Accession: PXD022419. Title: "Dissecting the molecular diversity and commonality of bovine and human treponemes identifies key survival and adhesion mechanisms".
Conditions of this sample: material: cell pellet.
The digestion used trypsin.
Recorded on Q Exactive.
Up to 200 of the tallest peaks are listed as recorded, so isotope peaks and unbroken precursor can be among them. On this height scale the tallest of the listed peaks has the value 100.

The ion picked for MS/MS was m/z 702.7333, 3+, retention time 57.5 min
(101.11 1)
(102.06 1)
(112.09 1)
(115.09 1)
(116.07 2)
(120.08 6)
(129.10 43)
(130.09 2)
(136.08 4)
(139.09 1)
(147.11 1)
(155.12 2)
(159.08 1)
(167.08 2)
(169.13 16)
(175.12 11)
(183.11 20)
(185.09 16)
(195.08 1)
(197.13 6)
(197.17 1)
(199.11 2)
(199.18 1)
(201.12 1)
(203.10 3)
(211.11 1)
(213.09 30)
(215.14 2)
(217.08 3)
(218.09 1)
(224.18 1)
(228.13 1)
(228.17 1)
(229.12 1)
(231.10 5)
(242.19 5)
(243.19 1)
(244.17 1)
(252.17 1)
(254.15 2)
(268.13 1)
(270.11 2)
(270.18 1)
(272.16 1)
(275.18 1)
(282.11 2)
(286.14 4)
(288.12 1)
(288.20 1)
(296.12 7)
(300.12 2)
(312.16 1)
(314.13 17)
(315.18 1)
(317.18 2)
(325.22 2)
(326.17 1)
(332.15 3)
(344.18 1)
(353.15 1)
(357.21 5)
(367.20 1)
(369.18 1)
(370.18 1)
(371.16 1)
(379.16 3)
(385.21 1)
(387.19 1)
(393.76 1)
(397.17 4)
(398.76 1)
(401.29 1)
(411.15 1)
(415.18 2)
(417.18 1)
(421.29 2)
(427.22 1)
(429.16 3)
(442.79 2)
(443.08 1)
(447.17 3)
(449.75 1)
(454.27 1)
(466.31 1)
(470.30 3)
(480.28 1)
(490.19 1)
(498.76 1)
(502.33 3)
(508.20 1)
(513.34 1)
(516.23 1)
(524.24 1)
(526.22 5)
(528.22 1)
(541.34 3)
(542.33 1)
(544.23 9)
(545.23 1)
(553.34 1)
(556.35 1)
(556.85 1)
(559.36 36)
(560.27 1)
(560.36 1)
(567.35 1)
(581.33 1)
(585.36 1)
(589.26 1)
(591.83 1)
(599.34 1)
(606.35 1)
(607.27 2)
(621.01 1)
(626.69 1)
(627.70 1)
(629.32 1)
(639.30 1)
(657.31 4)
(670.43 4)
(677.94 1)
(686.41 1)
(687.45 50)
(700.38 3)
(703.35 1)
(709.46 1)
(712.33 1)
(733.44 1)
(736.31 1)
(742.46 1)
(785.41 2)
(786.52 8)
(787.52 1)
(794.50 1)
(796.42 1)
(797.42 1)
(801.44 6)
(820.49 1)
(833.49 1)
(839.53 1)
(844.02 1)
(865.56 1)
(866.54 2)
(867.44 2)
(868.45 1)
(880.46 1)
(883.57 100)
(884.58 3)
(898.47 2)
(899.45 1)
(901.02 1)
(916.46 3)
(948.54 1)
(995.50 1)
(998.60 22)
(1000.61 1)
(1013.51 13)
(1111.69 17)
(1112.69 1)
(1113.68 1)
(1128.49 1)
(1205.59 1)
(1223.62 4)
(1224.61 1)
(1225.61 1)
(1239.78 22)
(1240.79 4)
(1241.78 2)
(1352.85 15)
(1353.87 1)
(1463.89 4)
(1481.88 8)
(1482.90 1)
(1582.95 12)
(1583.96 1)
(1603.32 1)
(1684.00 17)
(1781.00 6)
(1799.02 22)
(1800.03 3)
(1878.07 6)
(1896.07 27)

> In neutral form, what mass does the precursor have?
2105.178 Da, which is the difference m/z − 1.00728 multiplied by 3.

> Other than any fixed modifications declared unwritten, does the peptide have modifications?
Yes, this peptide carries cyclisation to pyroglutamate on the N-terminus.

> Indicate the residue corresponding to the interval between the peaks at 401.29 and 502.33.
Observed 101.04, residue mass 101.05, matched to threonine (T).

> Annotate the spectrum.
mz,ion
175.12,y1 +R
288.20,y2 +I
401.29,y3 +L
502.33,y4 +T
559.36,y5 +G
687.45,y6 +K
786.52,y7 +V
393.76,y7 2+
883.57,y8 +P
998.60,y9 +D
1111.69,y10 +L
556.35,y10 2+
1239.78,y11 +K
1352.85,y12 +I
1582.95,y14 +TE
1684.00,y15 +T
1799.02,y16 +D
1896.07,y17 +P
948.54,y17 2+
211.11,b2 +(-17.03)-QV
524.24,b5 +PDT
995.50,b9
1223.62,b11 +LD
542.33,y5-NH3
670.43,y6-NH3
865.56,y8-H2O
866.54,y8-NH3
1463.89,y13-H2O
833.49,y15-H2O 2+
1878.07,y17-H2O
607.27,b6-H2O
736.31,b7-H2O
183.11,a2
159.08,GT internal
169.13,VP-CO internal
185.09,PD-CO internal
197.13,VP internal
201.12,LD-CO internal
203.10,TT internal
213.09,PD internal
215.14,TL internal
217.08,DT internal
228.17,VK internal
229.12,LD internal
231.10,TE internal
242.19,IK internal
254.15,GTL-H2O internal
272.16,GTL internal
296.12,PDT-H2O internal
312.16,VPD internal
314.13,PDT internal
325.22,PVK internal
332.15,TTE internal
344.18,TEI internal
357.21,KLD internal
415.18,PDTT internal
447.17,DTTE internal
454.27,KLDP internal
470.30,IKLD internal
544.23,PDTTE internal
657.31,PDTTEI internal
101.11,imm. K
102.06,imm. E
112.09,imm. R-NH3
218.09,DT internal isotope
243.19,IK internal isotope
545.23,PDTTE internal isotope
560.36,y5 isotope
787.52,y7 isotope
884.58,y8 isotope
1112.69,y10 isotope
1224.61,b11 isotope
1240.79,y11 isotope
1583.96,y14 isotope
1800.03,y16 isotope

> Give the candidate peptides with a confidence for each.
(-17.03)-QVPDTTEIKLDPVKGTLIR (99%)
Probably mixed in: SGYKFEPGFDIAGGTTLGYK (3+, m/z 703.35): y1 147.11, y3 367.20, y4 480.28, y5 581.33, b6 712.33, y8 796.42